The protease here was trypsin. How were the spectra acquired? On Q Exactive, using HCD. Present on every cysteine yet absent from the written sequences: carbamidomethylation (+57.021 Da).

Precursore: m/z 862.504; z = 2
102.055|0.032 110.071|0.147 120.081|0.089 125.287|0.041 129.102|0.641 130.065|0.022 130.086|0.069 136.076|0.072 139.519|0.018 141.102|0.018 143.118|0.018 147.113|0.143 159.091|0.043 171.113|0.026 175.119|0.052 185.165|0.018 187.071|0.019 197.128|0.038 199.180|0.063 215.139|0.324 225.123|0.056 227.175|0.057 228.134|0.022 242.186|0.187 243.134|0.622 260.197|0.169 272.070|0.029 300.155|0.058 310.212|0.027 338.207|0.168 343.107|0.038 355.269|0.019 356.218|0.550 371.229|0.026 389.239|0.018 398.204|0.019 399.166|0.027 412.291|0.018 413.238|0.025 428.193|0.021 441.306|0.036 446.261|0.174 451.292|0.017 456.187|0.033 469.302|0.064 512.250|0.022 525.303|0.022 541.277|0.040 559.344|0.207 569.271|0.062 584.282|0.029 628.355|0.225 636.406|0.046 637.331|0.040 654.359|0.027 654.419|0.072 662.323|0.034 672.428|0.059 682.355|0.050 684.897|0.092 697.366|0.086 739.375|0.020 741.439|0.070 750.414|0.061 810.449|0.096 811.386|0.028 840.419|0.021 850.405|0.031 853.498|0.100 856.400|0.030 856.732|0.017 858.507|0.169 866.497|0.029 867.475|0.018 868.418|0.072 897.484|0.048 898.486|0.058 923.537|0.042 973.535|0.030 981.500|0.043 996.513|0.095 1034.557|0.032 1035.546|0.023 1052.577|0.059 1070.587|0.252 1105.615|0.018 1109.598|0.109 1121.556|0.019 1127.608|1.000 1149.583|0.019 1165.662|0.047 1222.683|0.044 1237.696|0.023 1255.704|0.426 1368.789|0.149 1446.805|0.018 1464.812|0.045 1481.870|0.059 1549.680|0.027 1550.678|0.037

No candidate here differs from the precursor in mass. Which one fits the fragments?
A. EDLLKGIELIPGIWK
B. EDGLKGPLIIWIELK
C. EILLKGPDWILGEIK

The answer is C.

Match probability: 0.99
Peak assignments: 102.055 [a1] | 129.102 [y1-H2O] | 130.086 [y1-NH3] | 143.118 [internal-LG-CO] | 147.113 [y1] | 159.091 [W immonium] | 171.113 [internal-LG] | 187.071 [internal-GE] | 199.180 [internal-IL-CO] | 215.139 [a2] | 225.123 [b2-H2O] | 227.175 [internal-IL] | 242.186 [y2-H2O] | 243.134 [b2] | 260.197 [y2] | 300.155 [internal-LGE] | 338.207 [b3-H2O] | 355.269 [internal-LLK] | 356.218 [b3] | 371.229 [y3-H2O] | 389.239 [y3] | 398.204 [internal-KGPD] | 399.166 [internal-PDW] | 412.291 [internal-LLKG] | 413.238 [internal-ILGE] | 441.306 [a4] | 446.261 [y4] | 451.292 [b4-H2O] | 456.187 [internal-GPDW] | 469.302 [b4] | 512.250 [internal-PDWI] | 559.344 [y5] | 628.355 [y11++] | 636.406 [b6-H2O] | 654.419 [b6] | 672.428 [y6] | 682.355 [internal-PDWILG] | 684.897 [y12++] | 741.439 [y13++] | 853.498 [parent-H2O++] | 858.507 [y7] | 866.497 [b8] | 973.535 [y8] | 1034.557 [b9-H2O] | 1035.546 [b9-NH3] | 1052.577 [b9] | 1070.587 [y9] | 1109.598 [y10-H2O] | 1127.608 [y10] | 1165.662 [b10] | 1237.696 [y11-H2O] | 1255.704 [y11] | 1368.789 [y12] | 1446.805 [b13-H2O] | 1464.812 [b13] | 1481.870 [y13]